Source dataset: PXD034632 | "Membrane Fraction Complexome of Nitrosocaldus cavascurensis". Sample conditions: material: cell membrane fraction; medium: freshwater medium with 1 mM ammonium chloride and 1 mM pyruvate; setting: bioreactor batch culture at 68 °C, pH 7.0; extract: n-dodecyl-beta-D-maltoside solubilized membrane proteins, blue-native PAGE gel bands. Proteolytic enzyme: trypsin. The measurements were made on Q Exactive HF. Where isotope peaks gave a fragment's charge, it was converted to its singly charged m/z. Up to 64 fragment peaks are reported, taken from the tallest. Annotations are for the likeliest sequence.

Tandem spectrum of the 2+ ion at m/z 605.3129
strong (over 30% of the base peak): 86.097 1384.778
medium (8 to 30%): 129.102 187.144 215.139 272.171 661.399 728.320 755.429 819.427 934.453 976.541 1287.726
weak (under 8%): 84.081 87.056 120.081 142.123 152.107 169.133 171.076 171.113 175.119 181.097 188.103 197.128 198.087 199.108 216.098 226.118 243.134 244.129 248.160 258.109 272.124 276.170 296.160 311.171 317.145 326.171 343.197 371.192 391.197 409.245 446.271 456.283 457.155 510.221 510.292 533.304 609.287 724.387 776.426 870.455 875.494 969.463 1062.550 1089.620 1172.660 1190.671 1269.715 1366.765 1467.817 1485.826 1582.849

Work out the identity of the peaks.
84.081 -> imm(K-NH3), 86.097 -> imm(L/I), 120.081 -> imm(F), 129.102 -> y1-H2O, 248.160 -> y2, 276.170 -> b2, 391.197 -> b3, 510.221 -> y4, 609.287 -> y5, 755.429 -> y7-CH4SO, 819.427 -> y7, 870.455 -> y8-CH4SO, 934.453 -> y8, 1062.550 -> y9

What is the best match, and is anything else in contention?
FKDPLVM[Oxidation]DTK [very strong]